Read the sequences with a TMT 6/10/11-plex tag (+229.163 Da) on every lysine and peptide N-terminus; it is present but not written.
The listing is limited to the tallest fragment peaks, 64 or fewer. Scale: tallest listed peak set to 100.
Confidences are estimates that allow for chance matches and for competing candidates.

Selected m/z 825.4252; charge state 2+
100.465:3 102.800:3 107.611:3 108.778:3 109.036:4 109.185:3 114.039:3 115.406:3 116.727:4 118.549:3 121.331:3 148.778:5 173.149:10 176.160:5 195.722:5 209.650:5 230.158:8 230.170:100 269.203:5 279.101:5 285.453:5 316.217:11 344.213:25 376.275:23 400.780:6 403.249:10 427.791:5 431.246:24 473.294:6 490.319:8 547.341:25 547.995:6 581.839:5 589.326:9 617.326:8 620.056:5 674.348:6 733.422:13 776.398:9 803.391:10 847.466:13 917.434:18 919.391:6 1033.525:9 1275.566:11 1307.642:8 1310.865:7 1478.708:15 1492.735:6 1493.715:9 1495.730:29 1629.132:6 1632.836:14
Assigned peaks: 376.275 = y(1), 490.319 = y(2), 547.341 = y(3), 733.422 = y(4), 847.466 = y(5), 1033.525 = y(7), 344.213 = b(1), 431.246 = b(2), 617.326 = b(3), 674.348 = b(4), 803.391 = b(5), 917.434 = b(6), 473.294 = y(2)-NH3, 316.217 = a(1), 403.249 = a(2), 589.326 = a(3), 230.170 = tag ion
Peptide call: NSWGENWGNK (confidence 0.99)
Modified residues: only the fixed ones; Chemical formula: C68[13C]8H110N18[15N]2O21; Calculated mass: 1648.8363 Da; Mass error: -0.3 ppm; Explained intensity: 57%; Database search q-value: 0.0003; Protein: Cathepsin K (CTSK, Q3ZKN1); Position in protein: 297-306; Taxon: Canis lupus; Measured neutral mass: 1648.836 Da; Order not shown by the fragments: none

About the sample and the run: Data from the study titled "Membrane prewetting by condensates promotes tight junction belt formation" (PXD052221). The sample material stems from Canis lupus familiaris. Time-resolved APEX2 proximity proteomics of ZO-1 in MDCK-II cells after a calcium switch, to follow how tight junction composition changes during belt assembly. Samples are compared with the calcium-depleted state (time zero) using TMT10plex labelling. Sample conditions: strain: MDCK-II. Protein cleavage by trypsin. Measured on Orbitrap Fusion Lumos.